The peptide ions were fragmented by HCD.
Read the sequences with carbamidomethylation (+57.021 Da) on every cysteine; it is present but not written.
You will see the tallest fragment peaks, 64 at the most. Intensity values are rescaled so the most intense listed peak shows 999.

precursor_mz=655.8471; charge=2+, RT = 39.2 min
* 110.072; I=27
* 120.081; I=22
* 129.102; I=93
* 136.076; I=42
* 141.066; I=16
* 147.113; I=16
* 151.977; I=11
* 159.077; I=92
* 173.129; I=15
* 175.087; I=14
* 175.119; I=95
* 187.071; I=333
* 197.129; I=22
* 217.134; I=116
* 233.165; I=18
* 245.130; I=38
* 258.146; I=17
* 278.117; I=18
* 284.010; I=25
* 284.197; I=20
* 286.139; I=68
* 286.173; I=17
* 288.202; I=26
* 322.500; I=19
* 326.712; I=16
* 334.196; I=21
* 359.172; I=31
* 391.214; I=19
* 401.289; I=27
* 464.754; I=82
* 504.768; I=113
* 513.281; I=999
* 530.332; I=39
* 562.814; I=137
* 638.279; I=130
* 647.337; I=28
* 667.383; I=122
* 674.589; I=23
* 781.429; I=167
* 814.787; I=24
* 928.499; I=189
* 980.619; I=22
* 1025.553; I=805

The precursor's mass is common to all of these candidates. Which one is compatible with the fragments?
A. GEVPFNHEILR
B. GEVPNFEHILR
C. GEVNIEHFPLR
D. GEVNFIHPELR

Choice A (GEVPFNHEILR).

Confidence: confident, 99%
Ion assignments:
175.12 y1
288.20 y2
401.29 y3
530.33 y4
667.38 y5
334.20 y5^2
781.43 y6
391.21 y6^2
928.50 y7
464.75 y7^2
1025.55 y8
513.28 y8^2
562.81 y9^2
187.07 b2
286.14 b3
504.77 y8-NH3^2
159.08 a2
258.15 a3
647.34 p-NH3^2
197.13 VP internal
217.13 PF-CO internal
245.13 PF internal
359.17 PFN internal
110.07 imm. H
120.08 imm. F